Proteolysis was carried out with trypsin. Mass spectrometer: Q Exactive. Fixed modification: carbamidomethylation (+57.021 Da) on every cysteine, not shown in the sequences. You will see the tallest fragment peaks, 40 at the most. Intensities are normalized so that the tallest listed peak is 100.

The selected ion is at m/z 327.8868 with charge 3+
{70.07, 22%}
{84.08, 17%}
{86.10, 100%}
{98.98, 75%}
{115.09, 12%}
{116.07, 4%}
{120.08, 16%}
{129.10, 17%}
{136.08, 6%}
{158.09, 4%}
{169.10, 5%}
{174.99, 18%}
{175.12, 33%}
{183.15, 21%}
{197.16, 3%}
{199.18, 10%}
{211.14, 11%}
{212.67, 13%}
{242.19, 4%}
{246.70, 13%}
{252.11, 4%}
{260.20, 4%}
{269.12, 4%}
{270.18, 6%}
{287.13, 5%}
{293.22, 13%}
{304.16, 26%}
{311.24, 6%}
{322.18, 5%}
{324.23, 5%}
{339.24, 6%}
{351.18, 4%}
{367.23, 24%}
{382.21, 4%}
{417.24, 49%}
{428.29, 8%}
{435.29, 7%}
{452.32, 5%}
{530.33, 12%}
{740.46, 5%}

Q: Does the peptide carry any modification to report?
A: None to report.

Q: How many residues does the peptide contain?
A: Peptide length = 8 residues.

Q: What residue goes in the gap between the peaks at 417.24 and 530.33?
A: Gap of 113.09 observed, consistent with residue mass 113.08 for leucine or isoleucine (L/I).

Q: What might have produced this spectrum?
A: LKPILLER (99%)

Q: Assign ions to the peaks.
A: 70.07 is imm(P); 84.08 is imm(K-NH3); 86.10 is imm(L/I); 158.09 is y1-NH3; 175.12 is y1; 183.15 is int PI-CO; 211.14 is int PI; 242.19 is b2; 287.13 is y2-NH3; 304.16 is y2; 311.24 is a3; 324.23 is int PIL; 339.24 is b3; 417.24 is y3; 435.29 is b4-NH3; 452.32 is b4; 530.33 is y4; 740.46 is y6

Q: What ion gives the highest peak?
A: Ion imm(L/I) is the peak at m/z 86.10: the immonium ion of leucine or isoleucine.

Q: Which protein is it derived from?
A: Tetraspanin (MEDL_37698, A0A8S3SXV7), residues 125 to 132.

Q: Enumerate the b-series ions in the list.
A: b2, b3 and b4.